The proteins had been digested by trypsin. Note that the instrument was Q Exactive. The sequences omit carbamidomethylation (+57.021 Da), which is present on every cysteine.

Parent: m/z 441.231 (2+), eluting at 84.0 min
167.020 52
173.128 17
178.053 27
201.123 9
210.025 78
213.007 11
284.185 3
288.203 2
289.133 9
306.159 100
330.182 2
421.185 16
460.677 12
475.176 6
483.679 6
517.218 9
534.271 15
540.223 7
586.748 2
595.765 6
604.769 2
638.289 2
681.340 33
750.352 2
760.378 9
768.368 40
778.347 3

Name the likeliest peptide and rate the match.
- LSFLN[+0.9840]MR (confident, 99%)

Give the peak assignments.
173.128 -> a(2), 201.123 -> b(2), 289.133 -> y(2)-NH3, 306.159 -> y(2), 330.182 -> b(3)-H2O, 421.185 -> y(3), 534.271 -> y(4), 681.340 -> y(5), 768.368 -> y(6)

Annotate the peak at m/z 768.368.
The peak at m/z 768.368 belongs to y(6), i.e. the last 6 residues (SFLNMR), charge 1+.